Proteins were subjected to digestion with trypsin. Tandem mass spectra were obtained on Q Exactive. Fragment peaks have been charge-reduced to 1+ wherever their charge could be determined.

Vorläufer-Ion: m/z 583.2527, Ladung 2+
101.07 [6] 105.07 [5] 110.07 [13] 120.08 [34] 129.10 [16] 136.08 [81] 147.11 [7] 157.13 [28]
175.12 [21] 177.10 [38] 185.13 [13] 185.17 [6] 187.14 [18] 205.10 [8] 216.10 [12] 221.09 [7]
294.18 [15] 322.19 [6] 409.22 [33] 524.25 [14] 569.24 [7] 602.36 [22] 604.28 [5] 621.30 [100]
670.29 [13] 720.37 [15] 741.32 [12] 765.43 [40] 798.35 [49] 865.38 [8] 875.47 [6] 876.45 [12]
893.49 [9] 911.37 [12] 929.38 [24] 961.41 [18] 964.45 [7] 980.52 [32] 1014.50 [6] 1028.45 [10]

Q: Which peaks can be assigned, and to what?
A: y(1) +K 147.11, y(2) +F 294.18, y(4) +C[+57.0215]D 569.24, y(5) +T 670.29, y(6) +A 741.32, y(7) +G 798.35, y(8) +Y 961.41, b(2) +GF 205.10, y(1)-H2O 129.10, a(2) 177.10, imm. F 120.08, imm. Y 136.08

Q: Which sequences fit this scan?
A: GFYGATC[+57.0215]DFK
Probability correct: 99%

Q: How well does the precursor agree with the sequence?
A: Since the calculated m/z is 583.2528, the error works out to -0.1 ppm.

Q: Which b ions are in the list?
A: b2.